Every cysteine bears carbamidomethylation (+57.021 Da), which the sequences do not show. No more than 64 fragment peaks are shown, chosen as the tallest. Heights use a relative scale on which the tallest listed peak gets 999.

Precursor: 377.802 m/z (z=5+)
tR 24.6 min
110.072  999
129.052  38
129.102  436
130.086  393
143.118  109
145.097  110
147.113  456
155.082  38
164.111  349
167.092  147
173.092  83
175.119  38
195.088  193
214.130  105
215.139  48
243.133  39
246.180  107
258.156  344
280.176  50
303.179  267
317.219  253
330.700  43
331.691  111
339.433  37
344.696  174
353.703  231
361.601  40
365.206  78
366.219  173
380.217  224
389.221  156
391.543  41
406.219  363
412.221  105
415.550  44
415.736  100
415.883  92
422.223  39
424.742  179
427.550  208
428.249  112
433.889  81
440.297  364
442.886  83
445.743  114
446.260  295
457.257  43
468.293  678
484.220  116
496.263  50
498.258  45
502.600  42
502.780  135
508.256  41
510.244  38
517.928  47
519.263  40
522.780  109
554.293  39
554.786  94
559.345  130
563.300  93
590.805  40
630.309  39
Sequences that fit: {"RTPLHTAAM(ox)HGHLEAVK": 0.99}
Formula: C81H133N27O23S; Calculated mass: 1883.9788 Da; Cleavages seen: 12 of 16; From protein: Ankyrin repeat domain-containing protein 16 (ANKRD16, Q6P6B7); Stretches of unproven order: R1-T2, P3-L4, H10-H12
Peaks accounted for: y1 = 147.113, y2 = 246.180, y3 = 317.219, y4 = 446.260, y5 = 559.345, y5^2 = 280.176, y8^2 = 445.743, y9^2 = 519.263, y10^2 = 554.786, y12^3 = 427.550, b2 = 258.156, b4 = 468.293, b5^2 = 303.179, b6^2 = 353.703, b7^2 = 389.221, b8^2 = 424.742, b9^2 = 498.258, b12^3 = 442.886, y1-18 = 129.102, y1-17 = 130.086, y4-18 = 428.249, y10-64^2 = 522.780, b6-18^2 = 344.696, b7-18^2 = 380.217, b8-18^2 = 415.736, a4 = 440.297, int TA-28 = 145.097, int TA-18 = 155.082, int HG-28 = 167.092, int TA = 173.092, int HG = 195.088, int LE-28 = 215.139, int LE = 243.133, imm H = 110.072

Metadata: The sample originates from Homo sapiens. Protein digestion was performed with trypsin. Tandem mass spectra were obtained by HCD.